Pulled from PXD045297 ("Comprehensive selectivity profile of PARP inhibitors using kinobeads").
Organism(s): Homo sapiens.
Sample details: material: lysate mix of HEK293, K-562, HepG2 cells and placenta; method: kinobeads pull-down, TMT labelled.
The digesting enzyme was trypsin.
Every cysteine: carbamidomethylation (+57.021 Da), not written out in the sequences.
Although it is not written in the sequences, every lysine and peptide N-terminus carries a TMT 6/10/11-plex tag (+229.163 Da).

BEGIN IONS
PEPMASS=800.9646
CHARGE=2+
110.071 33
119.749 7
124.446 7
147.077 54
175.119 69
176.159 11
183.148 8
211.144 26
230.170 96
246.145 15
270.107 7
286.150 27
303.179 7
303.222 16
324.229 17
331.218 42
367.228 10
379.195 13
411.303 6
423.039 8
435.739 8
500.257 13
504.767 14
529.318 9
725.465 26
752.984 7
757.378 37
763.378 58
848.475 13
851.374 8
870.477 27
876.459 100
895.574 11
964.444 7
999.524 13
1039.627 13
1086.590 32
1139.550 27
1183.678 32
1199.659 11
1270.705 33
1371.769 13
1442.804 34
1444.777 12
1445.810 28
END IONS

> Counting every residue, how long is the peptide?
It contains 14 residues.

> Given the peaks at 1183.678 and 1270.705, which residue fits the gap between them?
The match is serine (S): gap 87.027, residue mass 87.032.

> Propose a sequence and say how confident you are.
TSGSGSGLPLLVQR, 99%

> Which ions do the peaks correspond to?
y1 (175.12), internal LP-CO (183.15), internal LP (211.14), intact tag (230.17), y2-NH3 (286.15), y2 (303.18), a1 (303.22), internal LPL (324.23), b1 (331.22), y6 (725.47), b7 (763.38), b8 (876.46), y8 (895.57), y10 (1039.63), b10 (1086.59), y12 (1183.68), y13 (1270.71)